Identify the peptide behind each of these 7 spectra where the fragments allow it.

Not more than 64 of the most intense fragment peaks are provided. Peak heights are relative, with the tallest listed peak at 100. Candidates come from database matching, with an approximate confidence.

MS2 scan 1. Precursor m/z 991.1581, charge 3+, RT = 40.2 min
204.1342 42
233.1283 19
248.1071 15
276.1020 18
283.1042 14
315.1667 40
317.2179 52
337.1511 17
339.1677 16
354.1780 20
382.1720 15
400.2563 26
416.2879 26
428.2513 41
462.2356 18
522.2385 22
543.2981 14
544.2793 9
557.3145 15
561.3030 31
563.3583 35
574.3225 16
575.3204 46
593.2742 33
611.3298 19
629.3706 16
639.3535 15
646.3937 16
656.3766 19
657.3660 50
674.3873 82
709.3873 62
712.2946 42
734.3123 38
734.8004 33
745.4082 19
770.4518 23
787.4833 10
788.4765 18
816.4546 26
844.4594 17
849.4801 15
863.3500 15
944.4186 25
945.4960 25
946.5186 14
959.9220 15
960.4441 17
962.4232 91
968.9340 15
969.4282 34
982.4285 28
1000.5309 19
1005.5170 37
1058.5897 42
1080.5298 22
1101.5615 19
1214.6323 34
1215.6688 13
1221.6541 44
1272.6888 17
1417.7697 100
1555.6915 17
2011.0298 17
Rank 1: C(pam)TTDENKVPYFNAPVYLENKEQIGK
Reliability: weak
Annotated peaks: 204.1342 -> y2 | 248.1071 -> a2 | 276.1020 -> b2 | 317.2179 -> y3 | 428.2513 -> y4-NH3 | 574.3225 -> y5 | 593.2742 -> int(PYFNA) | 611.3298 -> y10²⁺ | 709.3873 -> y12²⁺ | 816.4546 -> y7 | 863.3500 -> b7 | 944.4186 -> b8-H2O | 945.4960 -> y8 | 962.4232 -> b8 | 1005.5170 -> y17²⁺ | 1058.5897 -> y9 | 1221.6541 -> y10 | 1417.7697 -> y12

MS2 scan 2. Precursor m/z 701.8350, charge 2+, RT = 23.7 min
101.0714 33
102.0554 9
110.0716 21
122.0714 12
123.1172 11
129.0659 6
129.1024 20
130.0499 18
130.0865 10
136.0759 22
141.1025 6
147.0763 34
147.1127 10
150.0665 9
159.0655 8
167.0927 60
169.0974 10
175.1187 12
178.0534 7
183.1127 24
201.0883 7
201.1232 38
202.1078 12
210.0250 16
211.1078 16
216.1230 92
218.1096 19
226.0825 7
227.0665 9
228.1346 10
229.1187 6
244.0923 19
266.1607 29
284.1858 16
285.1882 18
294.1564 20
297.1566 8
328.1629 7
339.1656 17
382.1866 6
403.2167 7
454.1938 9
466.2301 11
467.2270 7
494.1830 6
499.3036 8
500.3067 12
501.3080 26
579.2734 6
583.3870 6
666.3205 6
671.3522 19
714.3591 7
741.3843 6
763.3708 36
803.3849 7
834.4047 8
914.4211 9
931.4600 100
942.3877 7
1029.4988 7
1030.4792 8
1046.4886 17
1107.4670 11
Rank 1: unknown

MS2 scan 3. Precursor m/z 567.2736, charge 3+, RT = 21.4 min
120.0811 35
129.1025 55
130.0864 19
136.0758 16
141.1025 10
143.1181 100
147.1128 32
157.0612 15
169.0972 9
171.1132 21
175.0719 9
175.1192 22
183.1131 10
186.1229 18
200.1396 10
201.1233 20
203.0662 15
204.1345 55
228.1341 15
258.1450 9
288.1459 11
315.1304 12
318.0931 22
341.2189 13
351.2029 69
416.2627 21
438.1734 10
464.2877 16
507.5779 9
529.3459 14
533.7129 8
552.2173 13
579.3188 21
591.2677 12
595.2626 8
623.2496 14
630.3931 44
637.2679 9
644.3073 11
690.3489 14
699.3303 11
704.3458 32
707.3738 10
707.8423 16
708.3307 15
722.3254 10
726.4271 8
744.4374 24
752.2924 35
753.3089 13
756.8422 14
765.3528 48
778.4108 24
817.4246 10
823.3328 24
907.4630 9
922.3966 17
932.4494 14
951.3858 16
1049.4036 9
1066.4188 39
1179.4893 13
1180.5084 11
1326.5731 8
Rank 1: AVDQH(cam)NAEAQDIFGK
Reliability: moderate
Annotated peaks: 120.0811 -> imm. F | 129.1025 -> y1-H2O | 130.0864 -> y1-NH3 | 143.1181 -> a2 | 147.1128 -> y1 | 171.1132 -> b2 | 186.1229 -> y2-H2O | 204.1345 -> y2 | 258.1450 -> a3 | 315.1304 -> int(NAE) | 351.2029 -> y3 | 438.1734 -> int(DQH(cam)) | 464.2877 -> y4 | 552.2173 -> int(DQH(cam)N) | 579.3188 -> y5 | 690.3489 -> y6-NH3 | 699.3303 -> y12-NH3²⁺ | 707.3738 -> y6 | 707.8423 -> y12²⁺ | 722.3254 -> b6 | 756.8422 -> y13-NH3²⁺ | 765.3528 -> y13²⁺ | 778.4108 -> y7 | 907.4630 -> y8 | 922.3966 -> b8

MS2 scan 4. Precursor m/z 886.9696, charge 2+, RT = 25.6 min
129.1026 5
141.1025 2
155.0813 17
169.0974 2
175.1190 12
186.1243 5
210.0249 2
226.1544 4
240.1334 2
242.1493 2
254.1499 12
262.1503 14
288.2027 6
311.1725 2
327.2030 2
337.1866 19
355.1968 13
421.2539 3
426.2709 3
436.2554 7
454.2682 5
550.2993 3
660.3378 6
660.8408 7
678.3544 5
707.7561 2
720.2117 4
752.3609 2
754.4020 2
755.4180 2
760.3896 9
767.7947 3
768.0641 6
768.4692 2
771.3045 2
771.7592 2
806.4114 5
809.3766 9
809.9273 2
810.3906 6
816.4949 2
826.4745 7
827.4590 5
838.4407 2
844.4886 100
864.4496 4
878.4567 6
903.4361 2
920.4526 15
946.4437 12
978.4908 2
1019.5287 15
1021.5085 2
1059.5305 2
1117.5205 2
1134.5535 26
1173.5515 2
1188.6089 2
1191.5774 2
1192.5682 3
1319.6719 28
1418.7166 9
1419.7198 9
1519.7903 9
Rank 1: PGVTVK(cam)DVNQQEFVR
Reliability: moderate
Also possible: PGVTVKD(cam)VNQQEFVR (very weak)
Annotated peaks under the best match: 155.0813 -> b2 | 175.1190 -> y1 | 226.1544 -> a3 | 254.1499 -> b3 | 327.2030 -> a4 | 337.1866 -> b4-H2O | 355.1968 -> b4 | 421.2539 -> y3 | 426.2709 -> a5 | 436.2554 -> b5-H2O | 454.2682 -> b5 | 550.2993 -> y4 | 660.3378 -> y10²⁺ | 660.8408 -> y10²⁺ M+1 | 678.3544 -> y5 | 754.4020 -> b7 | 760.3896 -> y12²⁺ | 806.4114 -> y6 | 809.9273 -> y13²⁺ | 838.4407 -> y14²⁺ | 878.4567 -> precursor-NH3²⁺ | 903.4361 -> y7-NH3 | 920.4526 -> y7 | 1019.5287 -> y8 | 1117.5205 -> y9-NH3 | 1134.5535 -> y9 | 1319.6719 -> y10 | 1418.7166 -> y11 | 1419.7198 -> y11 M+1 | 1519.7903 -> y12

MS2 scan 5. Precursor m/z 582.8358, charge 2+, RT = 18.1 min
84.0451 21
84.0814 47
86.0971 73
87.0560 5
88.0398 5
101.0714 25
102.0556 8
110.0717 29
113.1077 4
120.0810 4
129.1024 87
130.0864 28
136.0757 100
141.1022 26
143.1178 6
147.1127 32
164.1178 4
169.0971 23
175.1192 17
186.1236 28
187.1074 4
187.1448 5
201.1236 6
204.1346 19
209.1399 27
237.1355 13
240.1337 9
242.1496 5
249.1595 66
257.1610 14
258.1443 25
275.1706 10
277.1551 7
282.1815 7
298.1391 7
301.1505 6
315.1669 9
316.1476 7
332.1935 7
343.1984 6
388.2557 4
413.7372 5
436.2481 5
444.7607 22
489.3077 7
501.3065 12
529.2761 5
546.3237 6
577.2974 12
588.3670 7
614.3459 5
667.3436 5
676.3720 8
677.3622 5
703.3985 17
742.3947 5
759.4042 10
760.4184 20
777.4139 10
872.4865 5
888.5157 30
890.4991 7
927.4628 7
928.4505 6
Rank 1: YLK(cam)DVTLQK
Reliability: weak
Also possible: YLKD(cam)VTLQK (very weak)
Annotated peaks under the best match: 84.0451 -> imm. Q-NH3 | 84.0814 -> imm. K-NH3 | 86.0971 -> imm. L/I | 88.0398 -> imm. D | 101.0714 -> imm. Q | 129.1024 -> y1-H2O | 130.0864 -> y1-NH3 | 136.0757 -> imm. Y | 147.1127 -> y1 | 201.1236 -> int(VT) | 242.1496 -> int(LQ) | 249.1595 -> a2 | 257.1610 -> y2-H2O | 258.1443 -> y2-NH3 | 275.1706 -> y2 | 277.1551 -> b2 | 298.1391 -> int(DVT-H2O) | 301.1505 -> int(K(cam)D) | 316.1476 -> int(DVT) | 343.1984 -> y6-H2O²⁺ | 388.2557 -> y3 | 436.2481 -> y7-NH3²⁺ | 444.7607 -> y7²⁺ | 489.3077 -> y4 | 501.3065 -> y8²⁺ | 577.2974 -> b4 | 588.3670 -> y5 | 676.3720 -> b5 | 703.3985 -> y6 | 759.4042 -> b6-H2O | 777.4139 -> b6 | 872.4865 -> b7-H2O | 888.5157 -> y7 | 890.4991 -> b7

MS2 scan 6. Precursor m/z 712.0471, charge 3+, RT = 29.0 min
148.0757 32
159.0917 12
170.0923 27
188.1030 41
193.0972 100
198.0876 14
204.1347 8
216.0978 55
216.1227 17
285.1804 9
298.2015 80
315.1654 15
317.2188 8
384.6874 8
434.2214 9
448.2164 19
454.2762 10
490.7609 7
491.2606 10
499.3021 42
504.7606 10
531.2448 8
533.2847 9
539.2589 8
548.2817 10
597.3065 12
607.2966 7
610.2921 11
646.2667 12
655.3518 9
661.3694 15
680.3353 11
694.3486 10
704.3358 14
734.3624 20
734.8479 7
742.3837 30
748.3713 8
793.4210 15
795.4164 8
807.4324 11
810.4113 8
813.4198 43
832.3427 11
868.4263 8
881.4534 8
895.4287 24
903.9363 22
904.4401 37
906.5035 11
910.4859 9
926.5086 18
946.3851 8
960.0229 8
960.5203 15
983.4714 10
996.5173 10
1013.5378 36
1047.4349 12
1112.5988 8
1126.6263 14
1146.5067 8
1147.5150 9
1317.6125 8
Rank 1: (cam)-SAVADKHELLSLASSNHLGK
Reliability: moderate
Annotated peaks: 188.1030 -> a2 | 198.0876 -> b2-H2O | 204.1347 -> y2 | 216.0978 -> b2 | 315.1654 -> b3 | 317.2188 -> y3 | 448.2164 -> b8²⁺ | 454.2762 -> y4 | 504.7606 -> b9²⁺ | 655.3518 -> y6 | 742.3837 -> y7 | 748.3713 -> b7-H2O | 795.4164 -> y8-H2O | 813.4198 -> y8 | 895.4287 -> b8 | 910.4859 -> y17²⁺ | 926.5086 -> y9 | 960.0229 -> y18²⁺ | 960.5203 -> y18²⁺ M+1 | 996.5173 -> y10-NH3 | 1013.5378 -> y10 | 1126.6263 -> y11

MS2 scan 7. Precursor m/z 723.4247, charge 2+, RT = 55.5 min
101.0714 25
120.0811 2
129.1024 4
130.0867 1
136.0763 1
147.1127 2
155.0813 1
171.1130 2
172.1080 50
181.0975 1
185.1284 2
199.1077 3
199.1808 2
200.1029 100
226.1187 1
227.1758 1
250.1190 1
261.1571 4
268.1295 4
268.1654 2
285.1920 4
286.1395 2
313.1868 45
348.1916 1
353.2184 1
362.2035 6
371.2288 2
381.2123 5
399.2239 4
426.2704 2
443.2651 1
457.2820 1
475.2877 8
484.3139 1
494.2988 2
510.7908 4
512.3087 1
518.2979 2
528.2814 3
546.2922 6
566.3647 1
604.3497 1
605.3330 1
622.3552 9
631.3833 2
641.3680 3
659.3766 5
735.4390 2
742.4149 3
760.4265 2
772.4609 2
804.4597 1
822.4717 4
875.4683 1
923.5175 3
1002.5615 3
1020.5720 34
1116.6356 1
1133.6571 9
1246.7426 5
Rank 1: (cam)-AAILPTSIFLTNK
Reliability: moderate
Annotated peaks: 101.0714 -> a1 | 120.0811 -> imm. F | 129.1024 -> y1-H2O | 130.0867 -> y1-NH3 | 147.1127 -> y1 | 171.1130 -> int(PT-CO) | 172.1080 -> a2 | 181.0975 -> int(PT-H2O) | 185.1284 -> int(AI) | 199.1077 -> int(PT) | 199.1808 -> int(IL-CO) | 200.1029 -> b2 | 227.1758 -> int(IL) | 261.1571 -> y2 | 268.1295 -> int(PTS-H2O) | 285.1920 -> a3 | 286.1395 -> int(PTS) | 313.1868 -> b3 | 348.1916 -> int(SIF) | 362.2035 -> y3 | 399.2239 -> int(LPTS) | 426.2704 -> b4 | 475.2877 -> y4 | 510.7908 -> y9²⁺ | 546.2922 -> int(PTSIF) | 604.3497 -> y5-H2O | 605.3330 -> y5-NH3 | 622.3552 -> y5 | 659.3766 -> int(PTSIFL) | 735.4390 -> y6 | 804.4597 -> y7-H2O | 822.4717 -> y7 | 923.5175 -> y8 | 1002.5615 -> y9-H2O | 1020.5720 -> y9 | 1116.6356 -> y10-NH3 | 1133.6571 -> y10 | 1246.7426 -> y11

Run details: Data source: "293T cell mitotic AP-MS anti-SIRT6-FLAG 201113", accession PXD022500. Source organism: Homo sapiens. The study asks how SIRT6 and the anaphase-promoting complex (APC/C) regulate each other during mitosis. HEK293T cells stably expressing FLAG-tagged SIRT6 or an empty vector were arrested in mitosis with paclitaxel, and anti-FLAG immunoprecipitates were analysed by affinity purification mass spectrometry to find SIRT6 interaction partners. Proteolysis: trypsin. The instrument in this experiment was Q Exactive HF; ions were fragmented by HCD.